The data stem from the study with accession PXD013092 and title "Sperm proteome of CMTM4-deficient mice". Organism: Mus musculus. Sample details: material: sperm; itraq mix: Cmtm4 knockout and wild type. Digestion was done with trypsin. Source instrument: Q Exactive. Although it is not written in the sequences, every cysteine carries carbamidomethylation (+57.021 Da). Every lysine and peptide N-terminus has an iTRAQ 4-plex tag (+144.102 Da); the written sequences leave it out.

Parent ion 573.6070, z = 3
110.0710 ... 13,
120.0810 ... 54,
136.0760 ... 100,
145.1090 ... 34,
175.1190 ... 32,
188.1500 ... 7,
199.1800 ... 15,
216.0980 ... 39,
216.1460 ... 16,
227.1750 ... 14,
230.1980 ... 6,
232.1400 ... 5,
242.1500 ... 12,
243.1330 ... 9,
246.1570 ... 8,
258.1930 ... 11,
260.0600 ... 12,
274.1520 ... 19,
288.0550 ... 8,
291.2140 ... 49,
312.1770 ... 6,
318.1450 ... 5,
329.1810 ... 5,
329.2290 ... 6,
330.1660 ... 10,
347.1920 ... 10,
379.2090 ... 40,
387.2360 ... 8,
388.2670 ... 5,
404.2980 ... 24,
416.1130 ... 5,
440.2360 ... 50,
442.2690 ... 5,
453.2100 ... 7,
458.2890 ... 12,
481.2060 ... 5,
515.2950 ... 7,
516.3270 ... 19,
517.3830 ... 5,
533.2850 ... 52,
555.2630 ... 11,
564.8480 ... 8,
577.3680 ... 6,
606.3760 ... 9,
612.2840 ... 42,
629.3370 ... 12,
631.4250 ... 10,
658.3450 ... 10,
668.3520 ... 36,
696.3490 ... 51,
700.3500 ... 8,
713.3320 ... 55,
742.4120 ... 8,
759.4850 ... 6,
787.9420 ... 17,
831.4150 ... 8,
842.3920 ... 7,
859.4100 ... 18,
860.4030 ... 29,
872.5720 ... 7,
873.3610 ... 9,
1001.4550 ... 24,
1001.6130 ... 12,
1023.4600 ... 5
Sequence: AYPGYYFTGDGAHR - confident
Mods: only the fixed ones; Monoisotopic mass: 1717.7971 Da; Precursor mass error: +1.2 ppm; Matched intensity: 58%; Bonds covered: 11 of 13; Protein's organism: Mus musculus; Precursor neutral mass: 1717.799 Da; Residues whose order the peaks leave open: P3-G4, G11-A12
Peak assignments:
175.1190 → y_1
312.1770 → y_2
440.2360 → y_4
555.2630 → y_5
612.2840 → y_6
713.3320 → y_7
860.4030 → y_8
1023.4600 → y_9
216.1460 → b_1
379.2090 → b_2
533.2850 → b_4
696.3490 → b_5
859.4100 → b_6
842.3920 → y_8-H2O
188.1500 → a_1
668.3520 → a_5
831.4150 → a_6
318.1450 → YPG internal
481.2060 → YPGY internal
110.0710 → imm(H)
120.0810 → imm(F)
136.0760 → imm(Y)
145.1090 → tag ion